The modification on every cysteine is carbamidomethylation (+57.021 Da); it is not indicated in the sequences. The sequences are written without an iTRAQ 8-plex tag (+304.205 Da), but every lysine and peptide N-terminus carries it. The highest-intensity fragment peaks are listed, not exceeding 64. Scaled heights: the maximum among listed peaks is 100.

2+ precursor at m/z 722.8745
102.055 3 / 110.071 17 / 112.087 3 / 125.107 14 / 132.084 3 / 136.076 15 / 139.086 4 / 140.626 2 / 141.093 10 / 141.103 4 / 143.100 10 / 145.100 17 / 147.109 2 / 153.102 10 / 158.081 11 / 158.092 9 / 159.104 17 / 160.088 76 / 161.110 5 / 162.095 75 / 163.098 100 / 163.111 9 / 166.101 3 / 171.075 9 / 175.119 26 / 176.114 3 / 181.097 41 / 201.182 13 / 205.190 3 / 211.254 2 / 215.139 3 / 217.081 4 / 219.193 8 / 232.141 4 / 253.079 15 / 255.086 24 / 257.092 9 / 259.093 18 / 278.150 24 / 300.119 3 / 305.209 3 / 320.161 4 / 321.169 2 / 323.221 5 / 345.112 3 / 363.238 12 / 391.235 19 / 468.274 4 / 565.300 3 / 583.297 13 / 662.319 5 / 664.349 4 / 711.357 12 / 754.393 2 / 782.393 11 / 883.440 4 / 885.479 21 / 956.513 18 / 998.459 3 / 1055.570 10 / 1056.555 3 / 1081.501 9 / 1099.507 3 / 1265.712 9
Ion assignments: immonium Y (136.076) | b2 (583.297) | b3 (711.357) | b4 (782.393) | b7-H2O (1081.501) | b1 (468.274) | b5 (883.440) | cleaved tag (305.209) | b6 (998.459) | b7 (1099.507) | y1-H2O (102.055) | y2-H2O (215.139) | a4 (754.393)
Peptide call: YDQATDTILT
Assignment confidence: fair, 80%
Neutral mass: 1443.734 Da

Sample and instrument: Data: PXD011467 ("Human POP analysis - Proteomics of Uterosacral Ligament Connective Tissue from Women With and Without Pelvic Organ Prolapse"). The sample is from Homo sapiens. Conditions of this sample: material: uterosacral ligament connective tissue. Peptides were generated by digestion with trypsin. Acquisition was done on Q Exactive.